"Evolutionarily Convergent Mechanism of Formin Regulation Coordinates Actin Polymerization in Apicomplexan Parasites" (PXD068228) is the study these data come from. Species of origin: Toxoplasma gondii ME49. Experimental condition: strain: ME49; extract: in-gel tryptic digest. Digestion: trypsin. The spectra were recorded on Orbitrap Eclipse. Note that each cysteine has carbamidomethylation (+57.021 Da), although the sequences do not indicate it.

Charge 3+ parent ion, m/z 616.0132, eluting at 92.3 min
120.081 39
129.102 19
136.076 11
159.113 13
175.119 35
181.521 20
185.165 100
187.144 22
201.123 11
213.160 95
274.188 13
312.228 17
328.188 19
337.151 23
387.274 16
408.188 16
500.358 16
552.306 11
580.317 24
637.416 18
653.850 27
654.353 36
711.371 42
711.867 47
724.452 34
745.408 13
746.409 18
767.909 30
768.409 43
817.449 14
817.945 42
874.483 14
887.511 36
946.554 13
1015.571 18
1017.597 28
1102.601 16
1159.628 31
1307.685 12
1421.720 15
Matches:
1) VLVLDFGSQYSHLIVR - high, 99%
Modifications: none
Chemical formula: C86H136N22O23
Mass error: +1.6 ppm
Matched intensity: 74%
Bond coverage: 14 of 15
Protein match: GMP synthase [glutamine-hydrolyzing] (TGME49_230450, A0A125YR57)
Position in protein: 23-38
Measured neutral mass: 1845.018 Da
Order not shown by the fragments: V1-L2
Identified fragments: immonium F (120.081) | immonium Y (136.076) | y1+ (175.119) | a2+ (185.165) | b2+ (213.160) | y2+ (274.188) | b3+ (312.228) | internal-VLD (328.188) | y3+ (387.274) | y4+ (500.358) | y10++ (580.317) | y5+ (637.416) | y11++ (653.850) | y11++ 13C (654.353) | y12++ (711.371) | y12++ 13C (711.867) | y6+ (724.452) | y13++ (767.909) | y13++ 13C (768.409) | y14++ (817.449) | y7+ (887.511) | y8+ (1015.571) | y9+ (1102.601) | y10+ (1159.628) | y12+ (1421.720)